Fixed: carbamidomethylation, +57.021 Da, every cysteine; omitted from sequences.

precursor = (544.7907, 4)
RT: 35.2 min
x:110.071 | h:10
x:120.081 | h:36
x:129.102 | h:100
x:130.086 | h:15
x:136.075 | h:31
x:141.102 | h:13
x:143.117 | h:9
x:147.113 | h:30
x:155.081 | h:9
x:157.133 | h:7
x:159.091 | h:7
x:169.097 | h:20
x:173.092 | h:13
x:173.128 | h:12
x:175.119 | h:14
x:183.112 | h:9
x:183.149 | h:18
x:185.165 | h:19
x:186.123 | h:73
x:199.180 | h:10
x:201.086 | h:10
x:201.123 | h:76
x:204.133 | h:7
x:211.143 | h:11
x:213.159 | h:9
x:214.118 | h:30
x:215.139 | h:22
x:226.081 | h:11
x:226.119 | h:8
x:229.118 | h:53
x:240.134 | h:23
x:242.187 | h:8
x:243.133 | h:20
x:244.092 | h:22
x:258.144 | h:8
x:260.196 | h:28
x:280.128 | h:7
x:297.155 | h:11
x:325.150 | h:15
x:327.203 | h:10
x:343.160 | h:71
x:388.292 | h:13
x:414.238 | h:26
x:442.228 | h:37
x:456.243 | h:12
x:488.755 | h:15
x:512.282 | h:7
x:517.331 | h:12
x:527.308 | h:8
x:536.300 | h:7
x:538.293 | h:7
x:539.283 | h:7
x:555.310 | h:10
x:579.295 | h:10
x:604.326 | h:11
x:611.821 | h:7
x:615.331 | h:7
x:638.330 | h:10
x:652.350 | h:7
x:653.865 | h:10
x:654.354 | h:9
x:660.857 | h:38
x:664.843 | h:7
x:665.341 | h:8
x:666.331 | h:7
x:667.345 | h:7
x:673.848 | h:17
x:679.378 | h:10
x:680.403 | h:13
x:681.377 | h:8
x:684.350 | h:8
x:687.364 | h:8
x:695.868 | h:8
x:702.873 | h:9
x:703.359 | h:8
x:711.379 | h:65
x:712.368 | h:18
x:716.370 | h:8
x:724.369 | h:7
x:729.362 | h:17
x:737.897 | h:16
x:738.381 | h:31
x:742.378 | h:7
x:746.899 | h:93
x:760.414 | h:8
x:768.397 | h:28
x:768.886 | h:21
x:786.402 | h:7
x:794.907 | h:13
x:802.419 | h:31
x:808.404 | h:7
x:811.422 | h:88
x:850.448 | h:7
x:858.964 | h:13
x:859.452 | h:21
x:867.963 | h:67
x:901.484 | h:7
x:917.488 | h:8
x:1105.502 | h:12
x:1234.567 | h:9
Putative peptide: VENVLEATCRPNLYEKLK
Assignment confidence: 0.99
Molecular formula: C95H158N26O30S; Theoretical neutral mass: 2175.1358 Da; Measured neutral mass: 2175.134 Da; Order not shown by the fragments: V1-E2, C9-L13
Explained peaks: 129.102: y1-H2O; 130.086: y1-NH3; 136.075: immonium Y; 147.113: y1; 155.081: int(AT-H2O); 173.092: int(AT); 185.165: int(VL-CO); 186.123: int(NV-CO); 201.086: int(EA); 201.123: a2; 213.159: int(VL); 214.118: int(NV); 215.139: int(LE-CO); 226.081: int(EN-H2O); 229.118: b2; 240.134: int(EK-H2O); 242.187: y2-H2O; 243.133: int(LE); 244.092: int(EN); 258.144: int(EK); 260.196: y2; 325.150: b3-H2O; 327.203: int(NVL); 343.160: b3; 388.292: y3; 442.228: b4; 456.243: int(ENVL); 517.331: y4; 538.293: b5-NH3; 555.310: b5; 652.350: y10-NH3^2; 660.857: y10^2; 680.403: y5; 684.350: b6; 702.873: y11-NH3^2; 711.379: y11^2; 737.897: y12-H2O^2; 746.899: y12^2; 802.419: y13-H2O^2; 811.422: y13^2; 858.964: y14-H2O^2; 859.452: y14-NH3^2; 867.963: y14^2; 917.488: y15^2

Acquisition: Sample details: run type: standard. Fragmentation type: HCD. Origin: chemical peptide synthesis.